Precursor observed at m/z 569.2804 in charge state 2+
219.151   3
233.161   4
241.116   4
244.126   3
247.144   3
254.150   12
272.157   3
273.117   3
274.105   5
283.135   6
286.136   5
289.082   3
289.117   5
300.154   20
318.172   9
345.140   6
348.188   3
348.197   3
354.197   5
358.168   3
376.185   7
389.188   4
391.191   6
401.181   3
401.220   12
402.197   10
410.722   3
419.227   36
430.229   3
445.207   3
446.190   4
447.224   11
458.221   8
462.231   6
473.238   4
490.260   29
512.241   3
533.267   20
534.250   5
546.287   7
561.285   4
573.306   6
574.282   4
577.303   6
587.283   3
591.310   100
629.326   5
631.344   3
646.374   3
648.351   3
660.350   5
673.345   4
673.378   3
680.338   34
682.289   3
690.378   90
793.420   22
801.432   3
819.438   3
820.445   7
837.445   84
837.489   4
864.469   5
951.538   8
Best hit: DSAALFAASER (confidence 0.99)
Mods: none; Monoisotopic mass: 1136.5462 Da; Mass error: +0.0 ppm; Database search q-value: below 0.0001
Peak labels:
219.151   3 ?
233.161   4 ?
241.116   4 ?
244.126   3 ?
247.144   3 ?
254.150   12 ?
272.157   3 ?
273.117   3 ?
274.105   5 b3
283.135   6 ?
286.136   5 ?
289.082   3 ?
289.117   5 ?
300.154   20 ?
318.172   9 ?
345.140   6 b4
348.188   3 ?
348.197   3 ?
354.197   5 ?
358.168   3 ?
376.185   7 ?
389.188   4 ?
391.191   6 y3
401.181   3 ?
401.220   12 ?
402.197   10 ?
410.722   3 ?
419.227   36 ?
430.229   3 a5
445.207   3 y4-NH3
446.190   4 ?
447.224   11 ?
458.221   8 b5
462.231   6 y4
473.238   4 ?
490.260   29 ?
512.241   3 ?
533.267   20 y5
534.250   5 ?
546.287   7 ?
561.285   4 ?
573.306   6 ?
574.282   4 ?
577.303   6 ?
587.283   3 b6-H2O
591.310   100 ?
629.326   5 ?
631.344   3 ?
646.374   3 ?
648.351   3 ?
660.350   5 ?
673.345   4 ?
673.378   3 ?
680.338   34 y6
682.289   3 ?
690.378   90 ?
793.420   22 y7
801.432   3 ?
819.438   3 ?
820.445   7 ?
837.445   84 ?
837.489   4 ?
864.469   5 y8
951.538   8 ?
Likely also present: ADIFVTATGNK (2+), giving b3 = 300.15, y4 = 419.23, b4 = 447.22, y5 = 490.26, y6 = 591.31, y7 = 690.38, y8 = 837.45

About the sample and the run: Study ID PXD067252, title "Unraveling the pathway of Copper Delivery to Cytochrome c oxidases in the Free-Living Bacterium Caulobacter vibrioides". In terms of species, the sample is from Caulobacter vibrioides NA1000. The sample: strain: NA1000; material: whole cells. The sample was digested using trypsin. The instrument used was timsTOF Pro.